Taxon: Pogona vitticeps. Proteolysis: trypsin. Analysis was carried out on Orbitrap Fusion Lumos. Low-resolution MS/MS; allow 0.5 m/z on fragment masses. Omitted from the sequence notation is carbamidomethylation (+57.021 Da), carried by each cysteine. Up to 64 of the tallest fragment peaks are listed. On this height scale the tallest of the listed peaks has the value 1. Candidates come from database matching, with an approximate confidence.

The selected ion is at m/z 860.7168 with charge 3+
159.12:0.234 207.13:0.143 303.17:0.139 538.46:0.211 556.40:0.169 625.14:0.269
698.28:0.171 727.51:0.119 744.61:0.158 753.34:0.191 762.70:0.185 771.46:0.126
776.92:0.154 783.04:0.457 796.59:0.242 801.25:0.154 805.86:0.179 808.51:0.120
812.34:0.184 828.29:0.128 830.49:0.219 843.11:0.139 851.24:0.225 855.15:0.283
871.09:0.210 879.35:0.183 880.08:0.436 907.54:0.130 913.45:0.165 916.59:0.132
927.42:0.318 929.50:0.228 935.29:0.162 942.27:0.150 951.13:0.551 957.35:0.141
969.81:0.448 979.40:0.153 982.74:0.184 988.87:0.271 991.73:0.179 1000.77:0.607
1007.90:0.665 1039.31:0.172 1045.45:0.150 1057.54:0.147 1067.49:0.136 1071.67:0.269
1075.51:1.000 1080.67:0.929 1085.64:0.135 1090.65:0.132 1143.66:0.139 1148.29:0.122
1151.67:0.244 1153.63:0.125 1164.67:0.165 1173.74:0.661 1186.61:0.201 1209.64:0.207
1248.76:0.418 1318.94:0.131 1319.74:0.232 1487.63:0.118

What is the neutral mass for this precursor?
A neutral mass of 2579.129 Da follows from (m/z − 1.00728) × 3.

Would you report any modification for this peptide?
The answer is no.

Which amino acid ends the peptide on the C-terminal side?
Lysine [K].

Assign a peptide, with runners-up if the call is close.
YAWCVCGHSQKQPFCDGSHKK
Posterior probability: 99%

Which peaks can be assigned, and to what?
Imm-W	159.12
a2	207.13
y5	556.40
b10^2+	625.14
b12^2+	753.34
y19^3+	783.04
a6 or b20^3+	812.34
y15^2+	871.09
b7-H2O	879.35
y16^2+	951.13
y17^2+	1000.77
y9-H2O	1057.54
y18-H2O^2+	1071.67
y9	1075.51
y18^2+	1080.67
b19^2+	1153.63
y19-H2O^2+	1164.67
y19^2+	1173.74
b12-H2O	1487.63

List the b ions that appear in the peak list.
b10, b12 and b19.

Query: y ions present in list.
y5, y9, y15, y16, y17, y18 and y19.